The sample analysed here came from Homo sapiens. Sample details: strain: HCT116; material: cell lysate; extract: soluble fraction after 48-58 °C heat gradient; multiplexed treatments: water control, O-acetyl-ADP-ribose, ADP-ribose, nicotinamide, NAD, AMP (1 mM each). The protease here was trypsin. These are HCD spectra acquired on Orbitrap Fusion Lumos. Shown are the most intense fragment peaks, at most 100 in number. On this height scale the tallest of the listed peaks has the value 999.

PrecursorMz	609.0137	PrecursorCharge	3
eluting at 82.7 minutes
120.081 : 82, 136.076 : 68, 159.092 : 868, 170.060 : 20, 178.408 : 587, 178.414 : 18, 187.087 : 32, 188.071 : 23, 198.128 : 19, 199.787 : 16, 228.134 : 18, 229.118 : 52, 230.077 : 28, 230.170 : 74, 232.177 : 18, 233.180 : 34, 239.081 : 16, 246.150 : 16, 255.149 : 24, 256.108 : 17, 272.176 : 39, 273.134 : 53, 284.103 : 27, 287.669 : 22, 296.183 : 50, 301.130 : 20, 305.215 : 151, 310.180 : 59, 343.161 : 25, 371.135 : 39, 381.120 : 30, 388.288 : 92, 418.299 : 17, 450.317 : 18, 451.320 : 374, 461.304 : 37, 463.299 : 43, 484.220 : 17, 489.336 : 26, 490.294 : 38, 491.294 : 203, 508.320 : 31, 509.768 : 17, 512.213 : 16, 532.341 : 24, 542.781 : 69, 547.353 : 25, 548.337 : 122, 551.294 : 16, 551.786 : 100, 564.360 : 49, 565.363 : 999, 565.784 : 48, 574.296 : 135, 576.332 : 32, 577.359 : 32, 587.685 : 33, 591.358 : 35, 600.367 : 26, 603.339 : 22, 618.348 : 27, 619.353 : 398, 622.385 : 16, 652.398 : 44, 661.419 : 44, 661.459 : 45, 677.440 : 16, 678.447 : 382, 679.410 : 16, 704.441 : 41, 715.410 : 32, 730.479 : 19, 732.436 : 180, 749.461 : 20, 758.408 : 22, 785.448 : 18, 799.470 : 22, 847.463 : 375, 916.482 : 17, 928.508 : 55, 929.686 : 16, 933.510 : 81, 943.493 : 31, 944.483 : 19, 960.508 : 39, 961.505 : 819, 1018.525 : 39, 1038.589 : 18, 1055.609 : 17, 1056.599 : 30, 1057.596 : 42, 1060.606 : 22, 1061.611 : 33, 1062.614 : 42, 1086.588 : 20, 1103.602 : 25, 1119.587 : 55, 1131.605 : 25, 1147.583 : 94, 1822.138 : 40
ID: [+304.2071]-WQLDNWLNK[+304.2071] [almost certain]
Modified residues: a TMTpro tag on the N-terminus and a TMTpro tag on K9 | Calculated mass: 1824.0179 Da | Error: +0.7 ppm | Explained intensity: 65% | Bonds covered: 8 of 8 | Species: Homo sapiens | Observed mass: 1824.019 Da | Order not shown by the fragments: none
Peak assignments: 159.092 is W immonium, 228.134 is int LN, 229.118 is int LD, 230.077 is int DN, 273.134 is int NW-CO, 301.130 is int NW, 305.215 is whole tag, 343.161 is int LDN, 451.320 is y1, 463.299 is a1, 491.294 is b1, 547.353 is y2-H2O, 548.337 is y2-NH3, 565.363 is y2, 591.358 is a2, 603.339 is precursor-NH3+++, 619.353 is b2, 661.419 is y3-NH3, 678.447 is y3, 704.441 is a3, 715.410 is b3-NH3, 732.436 is b3, 847.463 is b4, 933.510 is a5, 943.493 is b5-H2O, 944.483 is b5-NH3, 961.505 is b5, 1119.587 is a6, 1147.583 is b6